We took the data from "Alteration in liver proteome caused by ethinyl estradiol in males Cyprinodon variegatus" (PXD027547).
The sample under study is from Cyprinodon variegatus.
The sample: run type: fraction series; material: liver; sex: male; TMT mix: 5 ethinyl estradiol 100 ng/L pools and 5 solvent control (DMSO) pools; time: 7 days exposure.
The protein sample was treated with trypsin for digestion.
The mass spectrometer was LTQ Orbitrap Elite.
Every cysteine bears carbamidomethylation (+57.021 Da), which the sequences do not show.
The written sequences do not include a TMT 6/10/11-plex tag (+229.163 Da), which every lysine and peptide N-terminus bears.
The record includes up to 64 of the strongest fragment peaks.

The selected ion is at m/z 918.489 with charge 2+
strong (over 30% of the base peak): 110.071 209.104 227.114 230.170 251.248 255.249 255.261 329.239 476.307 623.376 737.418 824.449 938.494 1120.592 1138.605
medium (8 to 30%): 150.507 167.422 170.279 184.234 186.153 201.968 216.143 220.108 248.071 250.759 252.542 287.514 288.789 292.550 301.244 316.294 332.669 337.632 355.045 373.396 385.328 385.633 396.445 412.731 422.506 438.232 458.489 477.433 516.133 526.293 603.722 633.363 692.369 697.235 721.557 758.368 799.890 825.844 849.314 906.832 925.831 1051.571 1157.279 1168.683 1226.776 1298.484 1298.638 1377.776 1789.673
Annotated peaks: 110.071: imm. H, 209.104: y2-H2O, 227.114: y2, 230.170: tag ion, 248.071: internal SC, 301.244: a1, 329.239: b1, 476.307: b2, 623.376: b3, 737.418: b4, 824.449: b5, 938.494: b6, 1051.571: b7, 1120.592: b8-H2O, 1138.605: b8, 1298.638: b9
Potential peptides:
  VFFNSNLSCIVVHA: very high, 99%
Chemical formula: C81[13C]4H131N20[15N]O22S | Theoretical neutral mass: 1834.9603 Da | Bonds covered: 10 of 13 | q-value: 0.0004 | Protein: Histamine N-methyltransferase (A0A3Q2DCM0) | Protein's organism: Cyprinodon variegatus | Order taken from the database: I10-V12, H13-A14